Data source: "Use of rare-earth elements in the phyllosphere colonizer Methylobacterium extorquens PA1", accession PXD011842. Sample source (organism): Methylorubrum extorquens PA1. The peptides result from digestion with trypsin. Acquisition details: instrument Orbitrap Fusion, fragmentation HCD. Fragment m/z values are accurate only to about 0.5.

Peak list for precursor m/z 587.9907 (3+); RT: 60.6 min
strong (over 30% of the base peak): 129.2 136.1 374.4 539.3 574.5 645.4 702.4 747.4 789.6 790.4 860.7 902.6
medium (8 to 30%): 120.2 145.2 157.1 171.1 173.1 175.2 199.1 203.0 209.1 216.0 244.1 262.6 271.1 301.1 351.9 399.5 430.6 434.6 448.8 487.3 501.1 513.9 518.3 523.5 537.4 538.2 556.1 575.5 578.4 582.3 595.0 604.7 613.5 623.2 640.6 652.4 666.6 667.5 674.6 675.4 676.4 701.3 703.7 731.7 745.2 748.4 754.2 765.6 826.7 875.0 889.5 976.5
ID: AHPAVAEALLSGASAQLR [confident]
Modified residues: none
Formula: C76H128N24O24
Monoisotopic mass: 1760.9533 Da
Error: -1.7 ppm
Matched intensity: 43%
Backbone bonds with an ion: 8 of 17
Taxon: Methylorubrum extorquens
Measured neutral mass: 1760.950 Da
Order taken from the database: A1-H2, P3-A8, S14-L17
Peaks accounted for:
- 747.4: b8
- 789.6: y8
- 702.4: y7
- 574.5: y5
- 902.6: y9
- 645.4: y6
- 790.4: y8+i
- 374.4: b8²⁺
- 582.3: prec-H2O³⁺
- 209.1: b2
- 175.2: y1
- 487.3: y4 or b10²⁺
- 575.5: y5+i
- 157.1: y1-H2O
- 748.4: b8+i
- 595.0: b13²⁺
- 351.9: y7²⁺